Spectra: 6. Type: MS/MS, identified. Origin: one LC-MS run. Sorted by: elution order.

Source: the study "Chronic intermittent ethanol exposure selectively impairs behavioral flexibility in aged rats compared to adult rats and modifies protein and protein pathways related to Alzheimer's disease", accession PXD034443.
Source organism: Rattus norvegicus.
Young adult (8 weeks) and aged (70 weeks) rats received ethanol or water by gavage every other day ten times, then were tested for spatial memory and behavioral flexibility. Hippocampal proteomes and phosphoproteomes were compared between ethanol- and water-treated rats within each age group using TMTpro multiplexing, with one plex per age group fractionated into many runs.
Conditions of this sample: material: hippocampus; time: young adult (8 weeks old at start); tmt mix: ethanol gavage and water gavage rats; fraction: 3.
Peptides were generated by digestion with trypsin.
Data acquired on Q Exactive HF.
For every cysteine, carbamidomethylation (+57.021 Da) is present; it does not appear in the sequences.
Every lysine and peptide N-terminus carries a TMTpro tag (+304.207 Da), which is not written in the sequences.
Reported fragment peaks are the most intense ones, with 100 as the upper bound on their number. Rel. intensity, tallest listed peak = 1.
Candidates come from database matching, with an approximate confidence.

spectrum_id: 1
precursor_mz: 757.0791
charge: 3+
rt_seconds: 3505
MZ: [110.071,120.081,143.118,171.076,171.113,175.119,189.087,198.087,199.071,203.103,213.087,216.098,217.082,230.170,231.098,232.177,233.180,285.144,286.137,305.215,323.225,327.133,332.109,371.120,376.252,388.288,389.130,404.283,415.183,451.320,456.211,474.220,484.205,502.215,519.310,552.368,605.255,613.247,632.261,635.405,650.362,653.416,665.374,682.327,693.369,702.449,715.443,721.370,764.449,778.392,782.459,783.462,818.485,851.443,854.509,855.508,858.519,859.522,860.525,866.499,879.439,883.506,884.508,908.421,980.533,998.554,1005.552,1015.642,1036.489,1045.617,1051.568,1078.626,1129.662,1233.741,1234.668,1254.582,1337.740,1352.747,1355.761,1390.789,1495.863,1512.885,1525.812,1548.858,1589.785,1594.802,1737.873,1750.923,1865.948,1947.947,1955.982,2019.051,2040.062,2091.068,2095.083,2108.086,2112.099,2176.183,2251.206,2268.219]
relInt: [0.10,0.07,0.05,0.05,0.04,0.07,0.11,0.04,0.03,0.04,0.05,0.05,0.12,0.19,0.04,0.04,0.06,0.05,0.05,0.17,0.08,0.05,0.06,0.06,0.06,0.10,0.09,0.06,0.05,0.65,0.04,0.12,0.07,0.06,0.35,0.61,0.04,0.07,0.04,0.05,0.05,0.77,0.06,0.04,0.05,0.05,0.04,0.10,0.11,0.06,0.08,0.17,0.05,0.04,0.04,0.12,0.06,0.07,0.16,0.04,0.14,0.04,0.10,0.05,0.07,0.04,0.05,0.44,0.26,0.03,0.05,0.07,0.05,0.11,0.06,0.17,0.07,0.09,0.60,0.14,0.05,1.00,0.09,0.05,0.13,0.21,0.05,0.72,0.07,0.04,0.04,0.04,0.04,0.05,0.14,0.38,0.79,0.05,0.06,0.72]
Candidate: VDPQGKPCETVFQR
How sure: 0.90
Matched peaks: 120.081 -> F immonium | 175.119 -> y(1) | 305.215 -> cleaved tag | 404.283 -> b(1) | 519.310 -> b(2) | 650.362 -> y(5) | 1036.489 -> y(8) | 1233.741 -> b(6) | 1525.812 -> y(10) | 1750.923 -> y(12) | 1865.948 -> y(13)

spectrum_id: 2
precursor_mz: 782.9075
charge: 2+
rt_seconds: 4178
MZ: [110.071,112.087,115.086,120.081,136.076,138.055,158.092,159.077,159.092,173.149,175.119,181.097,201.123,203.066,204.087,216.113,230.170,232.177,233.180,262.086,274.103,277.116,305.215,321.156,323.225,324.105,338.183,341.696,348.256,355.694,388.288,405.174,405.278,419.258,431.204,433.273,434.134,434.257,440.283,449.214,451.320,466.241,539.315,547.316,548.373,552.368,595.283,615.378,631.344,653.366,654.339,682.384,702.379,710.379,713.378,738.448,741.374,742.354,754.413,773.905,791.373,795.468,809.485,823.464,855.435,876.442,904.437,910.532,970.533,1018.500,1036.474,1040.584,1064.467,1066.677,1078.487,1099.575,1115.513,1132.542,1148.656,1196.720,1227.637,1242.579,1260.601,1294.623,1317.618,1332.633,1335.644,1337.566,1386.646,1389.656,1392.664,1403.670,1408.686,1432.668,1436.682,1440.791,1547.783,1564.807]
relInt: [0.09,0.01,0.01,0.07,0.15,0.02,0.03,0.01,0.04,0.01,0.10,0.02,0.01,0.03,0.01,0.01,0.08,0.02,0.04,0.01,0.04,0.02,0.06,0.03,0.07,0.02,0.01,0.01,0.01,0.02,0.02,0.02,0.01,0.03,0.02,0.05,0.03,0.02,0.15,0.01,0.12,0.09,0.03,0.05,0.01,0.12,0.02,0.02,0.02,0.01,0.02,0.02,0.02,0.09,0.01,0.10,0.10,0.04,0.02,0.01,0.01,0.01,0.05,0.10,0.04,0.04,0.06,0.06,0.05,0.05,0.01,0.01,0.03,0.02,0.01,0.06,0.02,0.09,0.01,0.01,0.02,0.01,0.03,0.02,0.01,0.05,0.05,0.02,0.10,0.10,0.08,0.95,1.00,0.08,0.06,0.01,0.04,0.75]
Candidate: QNYLFEQYR
How sure: 0.99
Matched peaks: 112.087 -> R-NH3 immonium | 120.081 -> F immonium | 136.076 -> Y immonium | 158.092 -> y(1)-NH3 | 175.119 -> y(1) | 305.215 -> cleaved tag | 321.156 -> y(2)-NH3 | 338.183 -> y(2) | 405.278 -> a(1) | 433.273 -> b(1) | 449.214 -> y(3)-NH3 | 466.241 -> y(3) | 547.316 -> b(2) | 595.283 -> y(4) | 682.384 -> a(3) | 710.379 -> b(3) | 742.354 -> y(5) | 773.905 -> precursor-H2O 2+ | 795.468 -> a(4) | 823.464 -> b(4) | 855.435 -> y(6) | 970.533 -> b(5) | 1018.500 -> y(7) | 1099.575 -> b(6) | 1115.513 -> y(8)-NH3 | 1132.542 -> y(8) | 1227.637 -> b(7) | 1564.807 -> precursor

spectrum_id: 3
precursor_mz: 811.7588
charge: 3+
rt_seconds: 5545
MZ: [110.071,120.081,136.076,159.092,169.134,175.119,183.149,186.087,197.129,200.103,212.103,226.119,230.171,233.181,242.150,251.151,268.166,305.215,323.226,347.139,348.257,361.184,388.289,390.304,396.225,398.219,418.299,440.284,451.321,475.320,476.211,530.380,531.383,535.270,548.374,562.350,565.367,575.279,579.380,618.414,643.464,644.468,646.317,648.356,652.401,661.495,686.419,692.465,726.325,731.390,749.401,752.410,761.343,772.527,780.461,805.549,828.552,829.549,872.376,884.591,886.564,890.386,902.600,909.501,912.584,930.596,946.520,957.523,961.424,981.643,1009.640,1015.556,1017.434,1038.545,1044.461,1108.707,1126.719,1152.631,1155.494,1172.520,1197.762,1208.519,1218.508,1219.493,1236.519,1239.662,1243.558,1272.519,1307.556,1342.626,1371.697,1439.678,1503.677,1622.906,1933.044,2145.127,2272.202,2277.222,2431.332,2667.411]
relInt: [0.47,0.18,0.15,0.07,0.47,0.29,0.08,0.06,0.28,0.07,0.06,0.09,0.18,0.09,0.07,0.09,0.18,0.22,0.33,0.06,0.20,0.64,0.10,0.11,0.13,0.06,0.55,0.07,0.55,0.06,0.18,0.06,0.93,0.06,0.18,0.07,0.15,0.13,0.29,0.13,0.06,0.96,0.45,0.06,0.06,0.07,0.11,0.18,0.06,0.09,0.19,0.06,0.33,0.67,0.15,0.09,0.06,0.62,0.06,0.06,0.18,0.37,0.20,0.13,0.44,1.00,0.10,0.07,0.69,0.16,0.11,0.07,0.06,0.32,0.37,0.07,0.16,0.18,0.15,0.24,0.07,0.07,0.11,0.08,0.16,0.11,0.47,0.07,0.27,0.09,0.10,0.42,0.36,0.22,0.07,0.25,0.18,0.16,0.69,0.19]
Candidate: ILLQGTPVAQM[Oxidation]AEDAVDGER
How sure: 0.99
Matched peaks: 169.134 -> int(PV-CO) | 175.119 -> y(1) | 186.087 -> int(QG) | 197.129 -> int(PV) | 200.103 -> int(AQ) | 242.150 -> int(LQ) | 268.166 -> int(PVA) | 305.215 -> cleaved tag | 347.139 -> int(AQM[Oxidation]) | 361.184 -> y(3) | 390.304 -> a(1) | 396.225 -> int(PVAQ) | 418.299 -> b(1) | 476.211 -> y(4) | 531.383 -> b(2) | 575.279 -> y(5) | 644.468 -> b(3) | 646.317 -> y(6) | 761.343 -> y(7) | 772.527 -> b(4) | 829.549 -> b(5) | 872.376 -> y(8)-H2O | 890.386 -> y(8) | 902.600 -> a(6) | 912.584 -> b(6)-H2O | 930.596 -> b(6) | 961.424 -> y(9) | 1009.640 -> b(7)-H2O | 1044.461 -> y(10)-CH4SO | 1108.707 -> b(8)-H2O | 1126.719 -> b(8) | 1172.520 -> y(11)-CH4SO | 1197.762 -> b(9) | 1218.508 -> y(11)-H2O | 1219.493 -> y(11)-NH3 | 1236.519 -> y(11) | 1243.558 -> y(12)-CH4SO | 1307.556 -> y(12) | 1342.626 -> y(13)-CH4SO | 1439.678 -> y(14)-CH4SO | 1503.677 -> y(14)

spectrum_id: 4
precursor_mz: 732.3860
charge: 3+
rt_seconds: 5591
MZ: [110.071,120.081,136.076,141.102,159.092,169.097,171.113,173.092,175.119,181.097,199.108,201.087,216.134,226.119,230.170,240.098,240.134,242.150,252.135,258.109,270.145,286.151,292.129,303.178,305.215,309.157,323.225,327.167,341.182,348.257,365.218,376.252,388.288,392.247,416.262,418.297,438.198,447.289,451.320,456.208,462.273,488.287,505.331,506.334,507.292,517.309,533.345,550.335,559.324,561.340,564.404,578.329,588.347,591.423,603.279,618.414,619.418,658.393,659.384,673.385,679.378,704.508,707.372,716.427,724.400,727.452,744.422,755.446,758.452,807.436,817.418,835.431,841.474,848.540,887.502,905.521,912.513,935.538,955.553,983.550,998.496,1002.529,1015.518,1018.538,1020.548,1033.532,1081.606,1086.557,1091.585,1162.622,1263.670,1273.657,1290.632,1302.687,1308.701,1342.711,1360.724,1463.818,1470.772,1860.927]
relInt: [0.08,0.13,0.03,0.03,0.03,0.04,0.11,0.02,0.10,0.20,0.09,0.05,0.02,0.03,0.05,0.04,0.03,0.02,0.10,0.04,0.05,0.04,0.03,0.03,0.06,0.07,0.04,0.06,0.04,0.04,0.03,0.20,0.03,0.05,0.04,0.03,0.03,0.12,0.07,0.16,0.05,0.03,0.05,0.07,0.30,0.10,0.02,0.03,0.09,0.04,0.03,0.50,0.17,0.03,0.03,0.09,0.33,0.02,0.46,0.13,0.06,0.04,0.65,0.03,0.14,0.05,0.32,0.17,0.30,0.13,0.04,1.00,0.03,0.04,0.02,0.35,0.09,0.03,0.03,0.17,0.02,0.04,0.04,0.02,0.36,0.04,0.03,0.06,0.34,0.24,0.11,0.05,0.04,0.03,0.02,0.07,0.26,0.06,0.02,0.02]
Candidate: AMAEQPTAADFVAATLQR
How sure: 0.99
Matched peaks: 120.081 -> F immonium | 171.113 -> int(VA) | 173.092 -> int(TA) | 175.119 -> y(1) | 181.097 -> int(PT-H2O) | 199.108 -> int(PT) | 201.087 -> int(AE) | 226.119 -> int(QP) | 240.098 -> int(EQ-H2O) | 242.150 -> int(LQ) | 252.135 -> int(PTA-H2O) | 258.109 -> int(EQ) | 270.145 -> int(PTA) | 286.151 -> y(2)-NH3 | 303.178 -> y(2) | 305.215 -> cleaved tag | 309.157 -> int(QPT-H2O) | 327.167 -> int(QPT) | 341.182 -> int(PTAA) | 348.257 -> a(1) | 376.252 -> b(1) | 416.262 -> y(3) | 456.208 -> int(EQPT) | 507.292 -> b(2) | 517.309 -> y(4) | 550.335 -> a(3) | 578.329 -> b(3) | 588.347 -> y(5) | 603.279 -> int(PTAADF) | 659.384 -> y(6) | 679.378 -> a(4) | 707.372 -> b(4) | 758.452 -> y(7) | 807.436 -> a(5) | 817.418 -> b(5)-H2O | 835.431 -> b(5) | 887.502 -> y(8)-H2O | 905.521 -> y(8) | 1002.529 -> y(9)-H2O | 1015.518 -> b(7)-H2O | 1020.548 -> y(9) | 1033.532 -> b(7) | 1086.557 -> b(8)-H2O | 1091.585 -> y(10) | 1162.622 -> y(11) | 1263.670 -> y(12) | 1290.632 -> b(10) | 1342.711 -> y(13)-H2O | 1360.724 -> y(13) | 1470.772 -> y(14)-H2O

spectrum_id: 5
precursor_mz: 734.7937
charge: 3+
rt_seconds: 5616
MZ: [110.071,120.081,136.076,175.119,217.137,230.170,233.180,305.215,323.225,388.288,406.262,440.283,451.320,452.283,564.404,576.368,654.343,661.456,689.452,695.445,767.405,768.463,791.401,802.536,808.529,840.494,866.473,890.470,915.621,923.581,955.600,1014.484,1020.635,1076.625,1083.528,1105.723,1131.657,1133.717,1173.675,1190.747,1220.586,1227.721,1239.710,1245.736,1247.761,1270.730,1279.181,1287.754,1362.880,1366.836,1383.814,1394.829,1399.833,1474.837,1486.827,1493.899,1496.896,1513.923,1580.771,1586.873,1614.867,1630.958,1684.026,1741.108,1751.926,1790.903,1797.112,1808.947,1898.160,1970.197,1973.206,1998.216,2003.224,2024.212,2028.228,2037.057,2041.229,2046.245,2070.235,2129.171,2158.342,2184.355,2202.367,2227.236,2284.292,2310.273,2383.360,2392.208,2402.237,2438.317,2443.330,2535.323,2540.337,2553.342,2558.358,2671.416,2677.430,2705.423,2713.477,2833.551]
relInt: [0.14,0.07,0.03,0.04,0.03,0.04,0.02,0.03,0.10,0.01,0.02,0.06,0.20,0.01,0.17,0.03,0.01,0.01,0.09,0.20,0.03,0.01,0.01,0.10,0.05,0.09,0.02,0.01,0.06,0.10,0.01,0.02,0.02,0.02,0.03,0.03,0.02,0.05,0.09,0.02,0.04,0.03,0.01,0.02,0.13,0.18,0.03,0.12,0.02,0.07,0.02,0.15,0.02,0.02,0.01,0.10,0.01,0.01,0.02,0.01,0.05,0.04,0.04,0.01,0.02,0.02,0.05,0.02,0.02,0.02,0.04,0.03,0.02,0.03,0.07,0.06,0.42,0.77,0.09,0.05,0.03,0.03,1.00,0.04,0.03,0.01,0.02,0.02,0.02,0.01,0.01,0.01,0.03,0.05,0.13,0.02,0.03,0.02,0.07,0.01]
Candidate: TLGLILPPPRPPLAVTSR
How sure: 0.99
Matched peaks: 175.119 -> y(1) | 305.215 -> cleaved tag | 406.262 -> b(1) | 576.368 -> b(3) | 661.456 -> a(4) | 689.452 -> b(4) | 802.536 -> b(5) | 840.494 -> y(8) | 915.621 -> b(6) | 1076.625 -> y(10)-NH3 | 1173.675 -> y(11)-NH3 | 1270.730 -> y(12)-NH3 | 1287.754 -> y(12) | 1362.880 -> b(10) | 1383.814 -> y(13)-NH3 | 1496.896 -> y(14)-NH3 | 1513.923 -> y(14) | 1684.026 -> y(16) | 1741.108 -> b(14) | 1797.112 -> y(17) | 2202.367 -> precursor

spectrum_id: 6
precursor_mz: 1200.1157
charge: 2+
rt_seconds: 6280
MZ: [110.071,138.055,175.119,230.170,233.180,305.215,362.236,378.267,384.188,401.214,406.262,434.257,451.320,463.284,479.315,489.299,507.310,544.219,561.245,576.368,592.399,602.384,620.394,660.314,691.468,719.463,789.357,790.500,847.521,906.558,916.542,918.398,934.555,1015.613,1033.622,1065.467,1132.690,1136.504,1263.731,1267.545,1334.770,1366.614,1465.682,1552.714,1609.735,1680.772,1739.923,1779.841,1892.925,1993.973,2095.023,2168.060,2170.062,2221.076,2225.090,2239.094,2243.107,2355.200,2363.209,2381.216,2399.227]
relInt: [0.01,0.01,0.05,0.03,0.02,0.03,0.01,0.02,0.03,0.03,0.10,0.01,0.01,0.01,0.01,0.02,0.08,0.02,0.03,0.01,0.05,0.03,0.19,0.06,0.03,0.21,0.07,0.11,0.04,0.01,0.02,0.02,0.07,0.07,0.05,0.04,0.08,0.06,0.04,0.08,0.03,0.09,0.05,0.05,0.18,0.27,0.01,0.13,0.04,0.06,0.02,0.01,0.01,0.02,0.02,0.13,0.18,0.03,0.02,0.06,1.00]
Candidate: TTLVAGSVVMAFEEVCPER
How sure: 0.99
Matched peaks: 175.119 -> y(1) | 305.215 -> cleaved tag | 378.267 -> a(1) | 384.188 -> y(3)-NH3 | 401.214 -> y(3) | 406.262 -> b(1) | 479.315 -> a(2) | 489.299 -> b(2)-H2O | 507.310 -> b(2) | 544.219 -> y(4)-NH3 | 561.245 -> y(4) | 592.399 -> a(3) | 602.384 -> b(3)-H2O | 620.394 -> b(3) | 660.314 -> y(5) | 691.468 -> a(4) | 719.463 -> b(4) | 789.357 -> y(6) | 790.500 -> b(5) | 847.521 -> b(6) | 906.558 -> a(7) | 916.542 -> b(7)-H2O | 918.398 -> y(7) | 934.555 -> b(7) | 1015.613 -> b(8)-H2O | 1033.622 -> b(8) | 1065.467 -> y(8) | 1132.690 -> b(9) | 1136.504 -> y(9) | 1263.731 -> b(10) | 1267.545 -> y(10) | 1334.770 -> b(11) | 1366.614 -> y(11) | 1465.682 -> y(12) | 1552.714 -> y(13) | 1609.735 -> y(14) | 1680.772 -> y(15) | 1739.923 -> b(14) | 1779.841 -> y(16) | 1892.925 -> y(17) | 1993.973 -> y(18) | 2399.227 -> precursor